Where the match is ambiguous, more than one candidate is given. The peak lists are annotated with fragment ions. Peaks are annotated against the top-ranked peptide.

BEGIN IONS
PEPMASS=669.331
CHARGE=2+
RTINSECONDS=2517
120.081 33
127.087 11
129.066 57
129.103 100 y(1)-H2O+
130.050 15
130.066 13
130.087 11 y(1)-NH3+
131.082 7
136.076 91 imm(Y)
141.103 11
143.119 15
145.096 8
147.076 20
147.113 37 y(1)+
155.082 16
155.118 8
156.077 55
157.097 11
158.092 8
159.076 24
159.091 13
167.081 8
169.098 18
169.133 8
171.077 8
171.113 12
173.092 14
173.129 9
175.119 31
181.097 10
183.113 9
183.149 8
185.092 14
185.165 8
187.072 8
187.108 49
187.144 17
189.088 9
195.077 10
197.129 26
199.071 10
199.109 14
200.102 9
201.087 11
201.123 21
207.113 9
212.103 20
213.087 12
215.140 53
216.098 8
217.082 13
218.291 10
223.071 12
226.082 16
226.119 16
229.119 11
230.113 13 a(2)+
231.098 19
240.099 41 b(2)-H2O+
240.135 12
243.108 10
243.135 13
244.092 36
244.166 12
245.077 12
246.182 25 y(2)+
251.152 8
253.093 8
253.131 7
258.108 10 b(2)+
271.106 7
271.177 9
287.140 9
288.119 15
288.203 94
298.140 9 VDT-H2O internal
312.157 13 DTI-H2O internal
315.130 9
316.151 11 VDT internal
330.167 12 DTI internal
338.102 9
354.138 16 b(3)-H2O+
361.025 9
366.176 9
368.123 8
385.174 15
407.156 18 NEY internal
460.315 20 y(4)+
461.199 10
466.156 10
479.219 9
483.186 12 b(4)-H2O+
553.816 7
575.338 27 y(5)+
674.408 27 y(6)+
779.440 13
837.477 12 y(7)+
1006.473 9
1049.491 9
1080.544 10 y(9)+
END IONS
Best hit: EQNEYVDTIVK [confident, 99%]
Mods: none
Molecular formula: C58H92N14O22
Intensity explained: 29%
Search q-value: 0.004
Neutral mass: 1336.647 Da
Order not shown by the fragments: E1-Q2, N3-E4, T8-I9

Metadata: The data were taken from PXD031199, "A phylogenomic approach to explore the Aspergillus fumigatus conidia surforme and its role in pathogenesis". The sample was digested using trypsin. The mass spectrometer used for acquisition was Q Exactive HF.